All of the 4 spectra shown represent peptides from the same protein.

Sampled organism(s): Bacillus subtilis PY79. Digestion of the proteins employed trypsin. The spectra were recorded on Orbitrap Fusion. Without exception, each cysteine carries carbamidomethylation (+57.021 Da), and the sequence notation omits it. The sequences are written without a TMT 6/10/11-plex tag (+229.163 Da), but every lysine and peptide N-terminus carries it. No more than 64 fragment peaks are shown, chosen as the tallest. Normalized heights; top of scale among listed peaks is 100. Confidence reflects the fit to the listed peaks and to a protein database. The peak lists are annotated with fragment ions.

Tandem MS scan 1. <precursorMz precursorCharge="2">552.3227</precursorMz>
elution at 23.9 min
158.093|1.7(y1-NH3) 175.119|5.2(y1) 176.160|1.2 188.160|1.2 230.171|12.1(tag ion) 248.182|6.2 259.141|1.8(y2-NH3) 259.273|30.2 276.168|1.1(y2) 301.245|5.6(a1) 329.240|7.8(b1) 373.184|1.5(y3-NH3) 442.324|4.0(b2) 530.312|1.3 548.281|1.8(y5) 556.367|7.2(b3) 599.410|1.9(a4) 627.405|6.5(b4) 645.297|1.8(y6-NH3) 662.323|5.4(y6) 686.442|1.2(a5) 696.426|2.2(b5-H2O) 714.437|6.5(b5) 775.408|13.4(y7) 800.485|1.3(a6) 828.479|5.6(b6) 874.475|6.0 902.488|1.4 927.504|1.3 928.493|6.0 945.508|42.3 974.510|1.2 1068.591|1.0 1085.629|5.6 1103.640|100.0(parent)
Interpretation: VINASNTR - 99%

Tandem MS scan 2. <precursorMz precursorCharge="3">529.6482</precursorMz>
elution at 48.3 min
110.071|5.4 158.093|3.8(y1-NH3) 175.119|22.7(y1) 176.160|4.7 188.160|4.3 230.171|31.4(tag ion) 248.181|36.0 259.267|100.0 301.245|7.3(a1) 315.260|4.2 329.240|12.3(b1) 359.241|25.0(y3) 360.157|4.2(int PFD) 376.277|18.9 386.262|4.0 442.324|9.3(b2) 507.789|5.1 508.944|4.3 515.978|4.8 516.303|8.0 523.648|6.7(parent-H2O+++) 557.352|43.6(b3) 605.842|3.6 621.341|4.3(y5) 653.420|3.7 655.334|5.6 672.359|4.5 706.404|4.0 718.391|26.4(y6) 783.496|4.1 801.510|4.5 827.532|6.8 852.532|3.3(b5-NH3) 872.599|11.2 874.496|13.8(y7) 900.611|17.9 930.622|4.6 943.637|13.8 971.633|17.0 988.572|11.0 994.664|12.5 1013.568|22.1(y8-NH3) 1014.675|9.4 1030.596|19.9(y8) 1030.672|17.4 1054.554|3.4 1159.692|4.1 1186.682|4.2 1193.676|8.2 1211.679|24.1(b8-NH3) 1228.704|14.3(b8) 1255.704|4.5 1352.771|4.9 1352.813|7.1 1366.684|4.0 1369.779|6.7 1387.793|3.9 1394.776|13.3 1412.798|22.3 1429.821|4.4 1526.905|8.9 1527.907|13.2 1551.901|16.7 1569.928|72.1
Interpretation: VLDRRPFDIAR - 99%

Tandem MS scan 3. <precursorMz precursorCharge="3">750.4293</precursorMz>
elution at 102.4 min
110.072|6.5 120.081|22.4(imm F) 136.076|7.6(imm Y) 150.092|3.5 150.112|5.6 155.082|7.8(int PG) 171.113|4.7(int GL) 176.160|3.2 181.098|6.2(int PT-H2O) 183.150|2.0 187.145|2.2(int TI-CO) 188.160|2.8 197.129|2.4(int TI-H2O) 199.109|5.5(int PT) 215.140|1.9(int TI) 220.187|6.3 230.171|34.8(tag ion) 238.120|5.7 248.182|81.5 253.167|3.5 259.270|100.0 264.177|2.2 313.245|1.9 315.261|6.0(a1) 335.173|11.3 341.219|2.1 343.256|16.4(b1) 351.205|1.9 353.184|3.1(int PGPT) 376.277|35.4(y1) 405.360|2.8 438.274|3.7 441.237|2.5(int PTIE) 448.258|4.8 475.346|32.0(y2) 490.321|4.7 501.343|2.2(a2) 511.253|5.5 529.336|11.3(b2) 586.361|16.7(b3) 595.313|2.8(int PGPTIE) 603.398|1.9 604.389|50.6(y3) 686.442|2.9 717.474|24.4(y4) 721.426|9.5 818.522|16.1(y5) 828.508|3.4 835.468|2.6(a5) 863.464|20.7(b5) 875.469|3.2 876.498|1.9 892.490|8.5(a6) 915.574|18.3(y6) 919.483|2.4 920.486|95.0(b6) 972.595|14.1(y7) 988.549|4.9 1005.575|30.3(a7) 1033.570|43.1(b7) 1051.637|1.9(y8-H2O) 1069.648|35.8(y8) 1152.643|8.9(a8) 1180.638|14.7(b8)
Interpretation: LWGYNGLFPGPTIEVK - 99%

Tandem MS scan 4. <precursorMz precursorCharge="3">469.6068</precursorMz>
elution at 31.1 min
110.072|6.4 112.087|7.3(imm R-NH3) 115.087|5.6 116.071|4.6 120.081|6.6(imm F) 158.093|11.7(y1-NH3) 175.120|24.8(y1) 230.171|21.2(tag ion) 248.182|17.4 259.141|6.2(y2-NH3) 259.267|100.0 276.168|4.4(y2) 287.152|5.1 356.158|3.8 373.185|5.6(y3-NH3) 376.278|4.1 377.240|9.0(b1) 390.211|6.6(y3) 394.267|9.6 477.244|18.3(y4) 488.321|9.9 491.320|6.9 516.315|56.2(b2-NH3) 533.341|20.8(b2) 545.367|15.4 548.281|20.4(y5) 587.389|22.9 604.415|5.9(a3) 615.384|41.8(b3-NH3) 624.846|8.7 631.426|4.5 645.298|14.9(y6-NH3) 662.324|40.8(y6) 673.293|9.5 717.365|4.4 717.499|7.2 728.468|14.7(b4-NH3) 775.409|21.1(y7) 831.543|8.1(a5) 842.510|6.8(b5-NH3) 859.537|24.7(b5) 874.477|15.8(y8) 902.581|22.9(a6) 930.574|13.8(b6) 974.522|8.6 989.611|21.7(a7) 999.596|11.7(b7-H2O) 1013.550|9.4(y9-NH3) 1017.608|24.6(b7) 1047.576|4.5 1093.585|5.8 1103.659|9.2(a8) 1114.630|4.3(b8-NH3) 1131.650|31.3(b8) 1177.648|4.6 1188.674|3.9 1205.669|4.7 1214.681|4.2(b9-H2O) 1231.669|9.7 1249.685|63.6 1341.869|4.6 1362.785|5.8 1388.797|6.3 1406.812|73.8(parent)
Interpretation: FRVINASNTR - 99%

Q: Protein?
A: Laccase (cotA, P07788).

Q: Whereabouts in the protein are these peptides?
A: LWGYNGLFPGPTIEVK (48-63), FRVINASNTR (252-261), VINASNTR (254-261), VLDRRPFDIAR (430-440).

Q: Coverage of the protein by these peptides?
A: The peptides include 37 of the 513 residues of the protein (7%).